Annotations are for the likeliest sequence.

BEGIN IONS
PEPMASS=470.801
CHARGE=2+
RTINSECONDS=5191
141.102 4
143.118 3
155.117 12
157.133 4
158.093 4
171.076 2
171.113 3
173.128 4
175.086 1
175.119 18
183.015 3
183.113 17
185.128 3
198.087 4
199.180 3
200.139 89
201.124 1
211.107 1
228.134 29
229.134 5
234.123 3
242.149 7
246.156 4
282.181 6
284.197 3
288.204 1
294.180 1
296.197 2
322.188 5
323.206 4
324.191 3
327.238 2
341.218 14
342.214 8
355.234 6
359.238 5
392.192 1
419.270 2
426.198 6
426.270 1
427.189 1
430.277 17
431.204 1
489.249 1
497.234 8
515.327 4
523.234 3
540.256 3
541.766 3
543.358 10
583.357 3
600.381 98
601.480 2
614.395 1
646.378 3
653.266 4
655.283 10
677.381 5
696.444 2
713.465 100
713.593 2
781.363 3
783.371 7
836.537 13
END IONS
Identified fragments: y1 = 175.12, y2 = 246.16, y3 = 359.24, y4 = 430.28, y5 = 543.36, y6 = 600.38, y7 = 713.47, b2 = 228.13, b3 = 341.22, y1-NH3 = 158.09, y3-NH3 = 342.21, y6-NH3 = 583.36, y7-NH3 = 696.44, b2-NH3 = 211.11, b3-H2O = 323.21, b3-NH3 = 324.19, a2 = 200.14, LG-CO internal = 143.12, LA-CO internal = 157.13, LG internal = 171.11, LA internal = 185.13, GLA internal = 242.15, LLG internal = 284.20, LGLA internal = 355.23
Sequences that fit:
- NLLGLALAR (99%)
Share of listed intensity explained: 73%
Bonds covered: 7 of 8
Taxon: Rattus norvegicus
Observed mass: 939.587 Da
Stretches of unproven order: N1-L2

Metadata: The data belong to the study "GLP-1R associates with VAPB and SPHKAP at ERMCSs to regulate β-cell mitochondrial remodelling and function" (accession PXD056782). Sample origin: Rattus norvegicus. The protease used was trypsin. Spectra from Q Exactive, fragmentation method HCD.